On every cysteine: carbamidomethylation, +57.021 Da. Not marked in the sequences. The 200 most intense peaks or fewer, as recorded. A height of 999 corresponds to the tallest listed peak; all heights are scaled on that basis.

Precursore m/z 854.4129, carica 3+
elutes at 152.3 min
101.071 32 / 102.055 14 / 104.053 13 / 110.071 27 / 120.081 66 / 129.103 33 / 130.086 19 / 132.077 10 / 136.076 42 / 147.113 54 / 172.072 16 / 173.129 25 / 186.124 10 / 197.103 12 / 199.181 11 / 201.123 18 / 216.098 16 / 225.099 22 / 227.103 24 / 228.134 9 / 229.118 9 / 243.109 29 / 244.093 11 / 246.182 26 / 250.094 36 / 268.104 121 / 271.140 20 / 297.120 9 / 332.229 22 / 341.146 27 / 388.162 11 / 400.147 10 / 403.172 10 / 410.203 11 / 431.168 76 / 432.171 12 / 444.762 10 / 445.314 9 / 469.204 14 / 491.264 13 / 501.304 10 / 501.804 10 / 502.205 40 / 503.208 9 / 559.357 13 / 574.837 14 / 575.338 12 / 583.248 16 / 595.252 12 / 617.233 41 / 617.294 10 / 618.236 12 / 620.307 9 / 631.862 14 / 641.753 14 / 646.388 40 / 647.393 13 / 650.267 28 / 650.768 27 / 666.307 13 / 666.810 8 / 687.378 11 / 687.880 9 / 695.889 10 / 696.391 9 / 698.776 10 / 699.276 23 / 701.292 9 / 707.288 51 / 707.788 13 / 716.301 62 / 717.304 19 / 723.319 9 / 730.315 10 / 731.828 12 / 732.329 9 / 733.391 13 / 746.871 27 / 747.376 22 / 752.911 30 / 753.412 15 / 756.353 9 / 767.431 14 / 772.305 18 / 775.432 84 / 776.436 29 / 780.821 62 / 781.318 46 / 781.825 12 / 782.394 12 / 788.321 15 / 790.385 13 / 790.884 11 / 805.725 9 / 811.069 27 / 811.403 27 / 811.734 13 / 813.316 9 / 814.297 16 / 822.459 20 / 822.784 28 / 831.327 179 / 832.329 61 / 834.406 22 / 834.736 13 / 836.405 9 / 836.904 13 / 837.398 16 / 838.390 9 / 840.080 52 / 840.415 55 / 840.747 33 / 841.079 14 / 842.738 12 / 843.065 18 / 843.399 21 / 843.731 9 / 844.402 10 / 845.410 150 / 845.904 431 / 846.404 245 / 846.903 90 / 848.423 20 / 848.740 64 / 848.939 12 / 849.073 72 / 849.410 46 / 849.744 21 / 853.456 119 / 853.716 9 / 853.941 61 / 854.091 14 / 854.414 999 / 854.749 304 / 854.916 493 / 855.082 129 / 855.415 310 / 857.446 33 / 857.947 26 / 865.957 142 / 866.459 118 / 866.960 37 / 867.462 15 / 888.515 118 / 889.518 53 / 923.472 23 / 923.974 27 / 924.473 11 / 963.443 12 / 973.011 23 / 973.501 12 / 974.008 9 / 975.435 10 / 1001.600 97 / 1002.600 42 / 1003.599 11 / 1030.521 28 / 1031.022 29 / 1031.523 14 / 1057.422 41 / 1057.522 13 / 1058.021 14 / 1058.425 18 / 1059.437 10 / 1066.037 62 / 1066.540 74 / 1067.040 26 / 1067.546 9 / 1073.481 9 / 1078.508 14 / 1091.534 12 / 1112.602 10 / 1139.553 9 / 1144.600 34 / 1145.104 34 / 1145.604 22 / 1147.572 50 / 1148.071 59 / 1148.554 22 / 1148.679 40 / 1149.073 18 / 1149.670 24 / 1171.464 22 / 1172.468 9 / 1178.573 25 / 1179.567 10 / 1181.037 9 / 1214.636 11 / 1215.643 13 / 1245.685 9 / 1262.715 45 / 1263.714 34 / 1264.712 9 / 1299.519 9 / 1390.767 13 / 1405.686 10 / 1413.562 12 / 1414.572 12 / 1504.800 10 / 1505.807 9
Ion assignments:
854.414,p³⁺
855.415,p³⁺ M+3
854.749,p³⁺ M+1
831.327,b7
865.957,y15²⁺
855.082,p³⁺ M+2
268.104,b2
866.459,y15²⁺ M+1
888.515,y8
1001.600,y9
775.432,y7
431.168,b3
1066.540,y19²⁺ M+1
849.073,p-NH3³⁺ M+1
120.081,imm F
848.740,p-NH3³⁺
780.821,b13²⁺
1066.037,y19²⁺
716.301,b6
832.329,b7 M+1
1148.071,y20²⁺ M+1
147.113,y1
889.518,y8 M+1
707.288,b12²⁺
1147.572,y20²⁺
781.318,b13²⁺ M+1
849.410,p-NH3³⁺ M+2
1262.715,y11
136.076,imm Y
1002.600,y9 M+1
1057.422,b9
617.233,b5
646.388,y6
502.205,b4
1148.679,y10
866.960,y15²⁺ M+2
250.094,b2-H2O
1263.714,y11 M+1
129.103,y1-H2O
857.446,y15-NH3²⁺
101.071,imm Q
752.911,y13²⁺
776.436,y7 M+1
1031.022,y18²⁺ M+1
243.109,int NQ
1030.521,y18²⁺
650.267,b11²⁺
923.974,y16²⁺ M+1
110.071,imm H
811.069,y21³⁺
650.768,b11²⁺ M+1
341.146,int PEN
811.403,y21³⁺ M+1
1067.040,y19²⁺ M+2
857.947,y15-NH3²⁺ M+1
227.103,int PE
973.011,y17²⁺
923.472,y16²⁺
332.229,y3
1171.464,b10
849.744,p-NH3³⁺ M+3
717.304,b6 M+1
130.086,y1-NH3
1058.425,b9 M+1
772.305,b13-NH3²⁺
216.098,int EN-CO
583.248,int PENQN
753.412,y13²⁺ M+1
867.462,y15²⁺ M+3
631.862,y11²⁺
641.753,b11-NH3²⁺
1031.523,y18²⁺ M+2
469.204,int PENQ
1058.021,y19-NH3²⁺ M+1
574.837,y10²⁺
102.055,imm E
1057.522,y19-NH3²⁺
559.357,y5
811.734,y21³⁺ M+2
647.393,y6 M+1
707.788,b12²⁺ M+1
1390.767,y12
618.236,b5 M+1
1414.572,b12 M+1
1413.562,b12
432.171,b3 M+1
781.825,b13²⁺ M+2
575.338,y10²⁺ M+1
1003.599,y9 M+2
244.093,int EN
924.473,y16²⁺ M+2
687.378,y12-NH3²⁺
403.172,a3
444.762,y8²⁺
695.889,y12²⁺
501.304,y9²⁺
501.804,y9²⁺ M+1
186.124,int GK
1059.437,b9 M+2
698.776,b12-NH3²⁺
730.315,int PENQNF
1172.468,b10 M+1
503.208,b4 M+1
687.880,y12-NH3²⁺ M+1
696.391,y12²⁺ M+1
1245.685,y11-NH3
813.316,b7-H2O
1067.546,y19²⁺ M+3
1264.712,y11 M+2
228.134,int NL
1299.519,b11
445.314,y4
Best candidate: (+43.01)-SHYADVDPENQNFLLESNLGKK
Est. probability: 99%
Competing matches: -
Chemical formula: C111H169N31O39
Theoretical neutral mass: 2560.2194 Da
Error: -1.0 ppm
Intensity explained: 65%
Bonds covered: 19 of 21
Order not fixed by the main ion series: P8-E9, G20-K21

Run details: Derived from Homo sapiens. Conditions of this sample: material: cells; strain: 143B.TK- and its rho0 derivative (mixed); method: SILAC labelling, Q Exactive; silac mix: rho0 cells versus parental 143B.TK- cells. The proteins underwent trypsin digestion. Fragmentation method: HCD.